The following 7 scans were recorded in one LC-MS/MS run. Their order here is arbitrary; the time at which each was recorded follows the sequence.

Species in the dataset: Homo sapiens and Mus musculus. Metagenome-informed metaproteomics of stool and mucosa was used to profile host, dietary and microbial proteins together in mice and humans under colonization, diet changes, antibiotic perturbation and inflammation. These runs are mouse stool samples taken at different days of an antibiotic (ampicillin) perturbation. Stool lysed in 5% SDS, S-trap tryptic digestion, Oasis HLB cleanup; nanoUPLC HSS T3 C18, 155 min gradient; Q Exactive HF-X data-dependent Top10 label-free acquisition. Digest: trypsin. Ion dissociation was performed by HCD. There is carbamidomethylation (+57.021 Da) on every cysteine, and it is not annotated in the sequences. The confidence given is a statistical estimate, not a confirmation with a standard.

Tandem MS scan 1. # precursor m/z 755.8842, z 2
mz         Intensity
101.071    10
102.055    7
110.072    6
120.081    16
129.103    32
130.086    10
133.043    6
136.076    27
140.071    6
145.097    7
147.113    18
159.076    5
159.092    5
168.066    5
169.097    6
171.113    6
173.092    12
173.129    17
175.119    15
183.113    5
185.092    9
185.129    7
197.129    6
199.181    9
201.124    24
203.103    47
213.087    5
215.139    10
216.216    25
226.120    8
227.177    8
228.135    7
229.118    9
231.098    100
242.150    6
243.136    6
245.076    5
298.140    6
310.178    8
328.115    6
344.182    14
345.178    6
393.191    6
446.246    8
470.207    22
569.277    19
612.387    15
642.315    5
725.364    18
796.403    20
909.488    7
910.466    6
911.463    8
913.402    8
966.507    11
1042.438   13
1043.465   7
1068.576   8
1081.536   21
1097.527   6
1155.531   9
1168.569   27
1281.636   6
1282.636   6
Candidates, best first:
  TELSNGLAGVVCYK (confidence 99%)
What each peak is: y(1) (147.113) | y(2) (310.178) | y(3) (470.207) | y(4) (569.277) | y(6) (725.364) | y(7) (796.403) | y(8) (909.488) | y(9) (966.507) | b(2) (231.098) | b(3) (344.182) | y(1)-H2O (129.103) | y(1)-NH3 (130.086) | b(2)-H2O (213.087) | a(2) (203.103) | internal GL (171.113) | internal LS-CO (173.129) | internal LS-H2O (183.113) | internal LA (185.129) | internal LS (201.124) | internal EL-CO (215.139) | internal AGV (228.135) | internal GLA (242.150) | internal EL (243.136) | E immonium (102.055) | C(cam) immonium (133.043) | Y immonium (136.076)
Elution time: 60.4 minutes

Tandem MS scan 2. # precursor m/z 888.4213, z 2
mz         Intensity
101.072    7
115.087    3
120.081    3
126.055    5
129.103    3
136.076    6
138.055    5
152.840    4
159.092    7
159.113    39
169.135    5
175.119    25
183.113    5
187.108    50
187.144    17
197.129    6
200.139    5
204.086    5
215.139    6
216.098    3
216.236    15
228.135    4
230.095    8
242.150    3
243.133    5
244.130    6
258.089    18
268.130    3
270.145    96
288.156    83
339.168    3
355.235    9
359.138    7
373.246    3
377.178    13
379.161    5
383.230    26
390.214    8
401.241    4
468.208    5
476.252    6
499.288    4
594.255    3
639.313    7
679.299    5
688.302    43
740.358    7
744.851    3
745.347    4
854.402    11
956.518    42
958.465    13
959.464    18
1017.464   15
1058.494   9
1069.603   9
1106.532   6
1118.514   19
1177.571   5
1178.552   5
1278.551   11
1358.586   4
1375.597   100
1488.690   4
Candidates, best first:
  SVTLPCTYNTYVSDR (confidence 99%)
What each peak is: y(1) (175.119) | y(3) (377.178) | y(4) (476.252) | y(5) (639.313) | y(6) (740.358) | y(7) (854.402) | y(8) (1017.464) | y(9) (1118.514) | y(10) (1278.551) | y(11) (1375.597) | y(11)++ (688.302) | y(12) (1488.690) | y(12)++ (744.851) | b(2) (187.108) | b(3) (288.156) | b(4) (401.241) | y(11)-H2O++ (679.299) | b(3)-H2O (270.145) | b(4)-H2O (383.230) | a(2) (159.113) | a(4) (373.246) | internal TL-CO (187.144) | internal TL-H2O (197.129) | internal TL (215.139) | internal NT (216.098) | internal PCT (359.138) | internal TYN (379.161) | Y immonium (136.076) | y(12)++ M+1 (745.347)
Elution time: 57.2 minutes

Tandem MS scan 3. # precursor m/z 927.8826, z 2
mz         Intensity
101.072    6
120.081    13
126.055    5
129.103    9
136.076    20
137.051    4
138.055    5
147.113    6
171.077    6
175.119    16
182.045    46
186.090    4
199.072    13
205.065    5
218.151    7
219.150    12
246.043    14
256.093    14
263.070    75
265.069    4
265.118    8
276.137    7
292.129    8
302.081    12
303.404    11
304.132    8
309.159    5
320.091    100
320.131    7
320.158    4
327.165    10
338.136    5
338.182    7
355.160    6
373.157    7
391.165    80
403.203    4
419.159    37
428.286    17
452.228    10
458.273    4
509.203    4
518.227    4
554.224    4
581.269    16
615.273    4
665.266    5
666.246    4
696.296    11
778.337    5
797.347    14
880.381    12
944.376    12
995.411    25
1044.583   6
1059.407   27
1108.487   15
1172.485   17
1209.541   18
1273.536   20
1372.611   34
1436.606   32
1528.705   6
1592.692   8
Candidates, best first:
  DM(ox)GVYTLDM(ox)TDENYR (confidence 99%)
What each peak is: y(1) (175.119) | y(2) (338.182) | y(3) (452.228) | y(4) (581.269) | y(5) (696.296) | y(6) (797.347) | y(7) (944.376) | y(8) (1059.407) | y(9) (1172.485) | y(10) (1273.536) | y(11) (1436.606) | y(13) (1592.692) | b(2) (263.070) | b(3) (320.091) | b(4) (419.159) | y(7)-CH4SO (880.381) | y(8)-CH4SO (995.411) | y(9)-CH4SO (1108.487) | y(10)-CH4SO (1209.541) | y(11)-CH4SO (1372.611) | b(2)-CH4SO (199.072) | b(3)-CH4SO (256.093) | b(3)-H2O (302.081) | b(4)-CH4SO (355.160) | b(5)-CH4SO (518.227) | b(6)-H2O (665.266) | b(7)-H2O (778.337) | a(4) (391.165) | internal M(ox)G (205.065) | internal YT (265.118) | internal M(ox)GV (304.132) | internal GVY (320.158) | Y immonium (136.076)
Elution time: 49.1 minutes

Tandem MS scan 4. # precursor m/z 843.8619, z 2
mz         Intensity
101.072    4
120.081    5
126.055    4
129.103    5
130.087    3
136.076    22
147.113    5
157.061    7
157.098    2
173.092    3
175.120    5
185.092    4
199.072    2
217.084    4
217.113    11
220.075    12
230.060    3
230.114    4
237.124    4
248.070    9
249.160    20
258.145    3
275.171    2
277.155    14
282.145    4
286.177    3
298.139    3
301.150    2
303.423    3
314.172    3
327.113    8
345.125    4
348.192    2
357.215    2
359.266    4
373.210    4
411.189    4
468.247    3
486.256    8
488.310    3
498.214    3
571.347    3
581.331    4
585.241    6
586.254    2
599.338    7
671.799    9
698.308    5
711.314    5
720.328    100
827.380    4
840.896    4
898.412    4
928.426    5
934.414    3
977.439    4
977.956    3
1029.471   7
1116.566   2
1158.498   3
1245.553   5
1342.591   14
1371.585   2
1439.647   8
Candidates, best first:
  CSPPSETTELSCYR (confidence 99%)
What each peak is: y(1) (175.120) | y(3) (498.214) | y(4) (585.241) | y(6) (827.380) | y(7) (928.426) | y(8) (1029.471) | y(9) (1158.498) | y(10) (1245.553) | y(11) (1342.591) | y(11)++ (671.799) | y(12) (1439.647) | y(12)++ (720.328) | b(2) (248.070) | b(3) (345.125) | y(12)-H2O++ (711.314) | b(2)-H2O (230.060) | b(3)-H2O (327.113) | a(2) (220.075) | internal SP-CO (157.098) | internal SP (185.092) | internal SE-H2O (199.072) | internal SE (217.084) | internal SPP (282.145) | internal PPSE (411.189) | Y immonium (136.076)
Elution time: 41.6 minutes

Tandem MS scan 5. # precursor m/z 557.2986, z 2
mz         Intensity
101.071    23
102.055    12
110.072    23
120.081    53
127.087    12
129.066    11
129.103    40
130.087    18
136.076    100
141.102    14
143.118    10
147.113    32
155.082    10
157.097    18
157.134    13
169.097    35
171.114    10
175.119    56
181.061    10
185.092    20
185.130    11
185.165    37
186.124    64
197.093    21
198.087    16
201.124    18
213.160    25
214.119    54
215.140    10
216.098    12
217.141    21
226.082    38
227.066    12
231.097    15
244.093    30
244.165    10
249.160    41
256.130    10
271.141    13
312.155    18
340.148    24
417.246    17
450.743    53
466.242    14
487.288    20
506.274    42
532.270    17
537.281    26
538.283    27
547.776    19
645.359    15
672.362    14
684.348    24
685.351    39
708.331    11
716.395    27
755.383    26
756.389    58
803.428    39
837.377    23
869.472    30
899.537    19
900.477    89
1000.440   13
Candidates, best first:
  VNPSALDLER (confidence 99%)
What each peak is: y(1) (175.119) | y(3) (417.246) | y(4) (532.270) | y(5) (645.359) | y(6) (716.395) | y(7) (803.428) | y(8) (900.477) | y(8)++ (450.743) | b(2) (214.119) | b(2)-NH3 (197.093) | a(2) (186.124) | internal PSA (256.130) | E immonium (102.055)
Apparently also in the isolation window: QDIAFAYQR/2 at m/z 556.28, with b(2) (244.093) | y(3) (466.242) | y(4) (537.281) | y(5) (684.348) | y(6) (755.383)
Elution time: 44.9 minutes

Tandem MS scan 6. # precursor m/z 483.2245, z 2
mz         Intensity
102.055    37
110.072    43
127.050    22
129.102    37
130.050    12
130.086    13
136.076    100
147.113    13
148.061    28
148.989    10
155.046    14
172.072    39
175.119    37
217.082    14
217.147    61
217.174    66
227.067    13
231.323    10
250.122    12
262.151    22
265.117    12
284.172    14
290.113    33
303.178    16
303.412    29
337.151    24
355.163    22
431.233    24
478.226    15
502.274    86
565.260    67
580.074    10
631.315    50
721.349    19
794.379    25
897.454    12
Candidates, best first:
  GNYEAQQR (confidence 99%)
What each peak is: y(1) (175.119) | y(2) (303.178) | y(3) (431.233) | y(4) (502.274) | y(5) (631.315) | y(6) (794.379) | b(2) (172.072) | b(2)-NH3 (155.046) | E immonium (102.055) | Y immonium (136.076)
Elution time: 14.1 minutes

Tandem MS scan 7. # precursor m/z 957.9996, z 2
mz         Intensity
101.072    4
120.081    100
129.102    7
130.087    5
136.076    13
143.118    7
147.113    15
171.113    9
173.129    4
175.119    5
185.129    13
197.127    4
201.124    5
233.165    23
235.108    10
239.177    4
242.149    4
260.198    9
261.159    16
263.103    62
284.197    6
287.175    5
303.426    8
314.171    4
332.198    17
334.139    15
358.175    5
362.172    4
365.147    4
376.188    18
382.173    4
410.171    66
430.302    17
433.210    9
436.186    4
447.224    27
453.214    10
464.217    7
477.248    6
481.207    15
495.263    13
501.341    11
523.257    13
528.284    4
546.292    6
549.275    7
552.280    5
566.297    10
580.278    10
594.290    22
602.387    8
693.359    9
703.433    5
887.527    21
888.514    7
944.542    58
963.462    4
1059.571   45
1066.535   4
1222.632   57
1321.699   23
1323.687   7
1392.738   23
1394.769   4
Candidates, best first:
  FDFIAVYDGPSTTAGLLK (confidence 99%)
What each peak is: y(1) (147.113) | y(2) (260.198) | y(4) (430.302) | y(5) (501.341) | y(6) (602.387) | y(7) (703.433) | y(9) (887.527) | y(10) (944.542) | y(11) (1059.571) | y(12) (1222.632) | y(13) (1321.699) | y(14) (1392.738) | b(2) (263.103) | b(3) (410.171) | b(4) (523.257) | b(5) (594.290) | b(6) (693.359) | y(1)-H2O (129.102) | y(1)-NH3 (130.087) | a(2) (235.108) | a(3) (382.173) | a(4) (495.263) | a(5) (566.297) | internal AV-CO (143.118) | internal AV (171.113) | internal IA (185.129) | internal FI-CO (233.165) | internal AGL (242.149) | internal FI (261.159) | internal IAV (284.197) | internal FIA (332.198) | internal DFI (376.188) | internal DFIA (447.224) | F immonium (120.081) | Y immonium (136.076)
Elution time: 91.6 minutes